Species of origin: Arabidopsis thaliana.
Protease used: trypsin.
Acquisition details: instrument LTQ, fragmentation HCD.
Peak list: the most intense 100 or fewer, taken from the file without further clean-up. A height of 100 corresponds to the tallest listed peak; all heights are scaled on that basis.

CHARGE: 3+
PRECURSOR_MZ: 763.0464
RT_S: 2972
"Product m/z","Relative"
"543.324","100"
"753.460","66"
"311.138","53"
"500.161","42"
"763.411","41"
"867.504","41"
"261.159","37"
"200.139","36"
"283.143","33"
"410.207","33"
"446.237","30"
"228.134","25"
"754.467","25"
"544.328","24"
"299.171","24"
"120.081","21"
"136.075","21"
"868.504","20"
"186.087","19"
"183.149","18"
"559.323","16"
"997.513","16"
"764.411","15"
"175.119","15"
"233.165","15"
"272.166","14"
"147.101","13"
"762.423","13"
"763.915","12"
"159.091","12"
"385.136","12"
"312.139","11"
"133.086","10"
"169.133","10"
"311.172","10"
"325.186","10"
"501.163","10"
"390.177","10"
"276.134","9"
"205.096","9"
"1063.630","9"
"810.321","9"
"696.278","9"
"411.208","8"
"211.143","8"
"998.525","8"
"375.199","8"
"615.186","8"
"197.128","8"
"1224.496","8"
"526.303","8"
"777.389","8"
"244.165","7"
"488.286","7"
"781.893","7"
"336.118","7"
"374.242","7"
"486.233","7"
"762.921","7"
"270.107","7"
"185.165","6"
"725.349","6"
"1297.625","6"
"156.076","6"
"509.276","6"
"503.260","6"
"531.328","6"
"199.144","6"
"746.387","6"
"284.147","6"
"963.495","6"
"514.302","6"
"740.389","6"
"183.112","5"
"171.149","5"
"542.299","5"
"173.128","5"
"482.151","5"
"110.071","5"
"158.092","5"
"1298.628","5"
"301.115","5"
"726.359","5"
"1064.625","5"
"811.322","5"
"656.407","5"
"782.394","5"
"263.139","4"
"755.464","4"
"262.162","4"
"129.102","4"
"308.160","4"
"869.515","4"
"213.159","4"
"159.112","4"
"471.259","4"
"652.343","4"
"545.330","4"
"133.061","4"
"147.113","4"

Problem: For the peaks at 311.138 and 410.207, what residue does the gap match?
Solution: Subtraction gives 99.069, which matches the residue mass of valine (V) (99.068).

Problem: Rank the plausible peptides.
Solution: FYVVTDPGDDDPVNPIPGTLR
Estimated confidence: 99%

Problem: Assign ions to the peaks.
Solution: y1 175.119, y5 543.324, y5++ 272.166, y6 656.407, y7 753.460, y8 867.504, y10 1063.630, y15++ 781.893, b2 311.138, b3 410.207, b4 509.276, b6 725.349, b11 1224.496, y1-NH3 158.092, y5-NH3 526.303, a2 283.143, internal-DPG 270.107, internal-PVN 311.172, internal-NPI 325.186, internal-DPGD 385.136, internal-PGDDD 500.161, imm(F) 120.081, imm(Y) 136.075, a2 13C 284.147, b2 13C 312.139, b3 13C 411.208, internal-PGDDD 13C 501.163, y5 13C 544.328, y5 13C2 545.330, b6 13C 726.359, y7 13C 754.467, y7 13C2 755.464, y15++ 13C 782.394, y8 13C 868.504, y8 13C2 869.515, y10 13C 1064.625